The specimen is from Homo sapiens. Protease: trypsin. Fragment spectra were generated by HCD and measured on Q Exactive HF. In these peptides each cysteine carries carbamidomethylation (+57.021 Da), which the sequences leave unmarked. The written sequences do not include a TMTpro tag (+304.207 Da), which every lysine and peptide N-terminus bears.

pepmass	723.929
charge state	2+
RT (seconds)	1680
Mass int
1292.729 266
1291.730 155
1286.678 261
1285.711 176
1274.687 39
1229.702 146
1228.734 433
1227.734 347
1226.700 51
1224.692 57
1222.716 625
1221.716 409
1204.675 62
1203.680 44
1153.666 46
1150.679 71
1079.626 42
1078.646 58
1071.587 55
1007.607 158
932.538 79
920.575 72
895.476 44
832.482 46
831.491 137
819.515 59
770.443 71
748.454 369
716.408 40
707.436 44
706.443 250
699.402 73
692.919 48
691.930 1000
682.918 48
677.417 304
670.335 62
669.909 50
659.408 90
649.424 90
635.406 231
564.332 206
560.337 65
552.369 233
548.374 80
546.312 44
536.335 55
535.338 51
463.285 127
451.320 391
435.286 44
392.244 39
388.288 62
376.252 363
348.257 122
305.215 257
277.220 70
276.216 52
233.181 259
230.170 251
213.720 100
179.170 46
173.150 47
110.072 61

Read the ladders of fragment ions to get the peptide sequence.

Precursor: m/z 723.929; charge: 2+; neutral mass: 1445.843 Da.

With water plus a proton (19.018) as the starting point, the y ladder from the C-terminus reads:
y1 451.320: +432.302 = K(+304.21)
y2 552.369: +101.049 = T
y3 699.402: +147.033 = M(+15.99)
y4 770.443: +71.041 = A
From the end of the y ladder to the whole peptide (MH+): 676.41 = unidentified residues

Beginning at a proton (1.007), read the b ions from the N-terminus:
b1 376.252: +375.245 = A with the terminal +304.21
b2 463.285: +87.033 = S
b3 564.332: +101.047 = T
b4 677.417: +113.085 = L/I
b5 748.454: +71.037 = A
Last b -> MH+ - H2O (whole peptide): 680.39 = unidentified residues

The spectrum matches ASTLAM(+15.99)TK, whose calculated mass is 1445.841 Da. Caveat: nothing in these steps tells L from I.

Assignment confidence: 0.99
Matched peaks:
m/z 305.215: cleaved tag
m/z 348.257: a1
m/z 376.252: b1
m/z 435.286: a2
m/z 451.320: y1
m/z 463.285: b2
m/z 535.338: y2-NH3
m/z 536.335: a3
m/z 552.369: y2
m/z 564.332: b3
m/z 635.406: y3-CH4SO
m/z 649.424: a4
m/z 659.408: b4-H2O
m/z 677.417: b4
m/z 691.930: precursor-CH4SO++
m/z 699.402: y3
m/z 706.443: y4-CH4SO
m/z 748.454: b5
m/z 770.443: y4
m/z 831.491: b6-CH4SO
m/z 920.575: y6-CH4SO
m/z 932.538: b7-CH4SO
m/z 1007.607: y7-CH4SO